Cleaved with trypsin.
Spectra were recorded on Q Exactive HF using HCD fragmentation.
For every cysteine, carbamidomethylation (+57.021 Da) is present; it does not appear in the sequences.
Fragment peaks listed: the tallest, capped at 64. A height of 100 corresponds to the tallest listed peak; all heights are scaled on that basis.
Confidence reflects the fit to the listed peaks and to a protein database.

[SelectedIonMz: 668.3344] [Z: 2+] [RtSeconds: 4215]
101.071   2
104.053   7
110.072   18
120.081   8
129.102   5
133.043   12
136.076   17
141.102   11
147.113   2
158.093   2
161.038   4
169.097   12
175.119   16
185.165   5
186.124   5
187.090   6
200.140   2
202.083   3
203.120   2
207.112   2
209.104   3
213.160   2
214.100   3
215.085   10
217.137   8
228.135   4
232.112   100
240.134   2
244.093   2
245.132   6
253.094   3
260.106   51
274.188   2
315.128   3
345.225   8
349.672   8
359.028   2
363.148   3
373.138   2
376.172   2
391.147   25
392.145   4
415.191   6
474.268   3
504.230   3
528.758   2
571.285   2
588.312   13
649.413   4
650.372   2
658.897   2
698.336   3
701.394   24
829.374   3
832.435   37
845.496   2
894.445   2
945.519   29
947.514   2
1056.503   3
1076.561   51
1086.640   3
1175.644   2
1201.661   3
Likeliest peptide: CVMLMLNEAVR (secure, 99%)
Molecular formula: C55H98N16O16S3 | Calculated mass: 1334.6509 Da | Share of listed intensity explained: 70% | Bonds covered: 9 of 10 | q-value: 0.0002 | Measured neutral mass: 1334.654 Da | Order not fixed by the main ion series: C1-V2
Peaks accounted for: y1 +R = 175.119, y2 +V = 274.188, y3 +A = 345.225, y4 +E = 474.268, y5 +N = 588.312, y6 +L = 701.394, y7 +M = 832.435, y8 +L = 945.519, y9 +M = 1076.561, b2 +CV = 260.106, b3 +M = 391.147, b4 +L = 504.230, y1-NH3 = 158.093, y5-NH3 = 571.285, b3-H2O = 373.138, a1 = 133.043, a2 = 232.112, int LN-CO = 200.140, int ML-CO = 217.137, int LN = 228.135, int NE = 244.093, int ML = 245.132, int NEA = 315.128, int MLM = 376.172, Imm-M = 104.053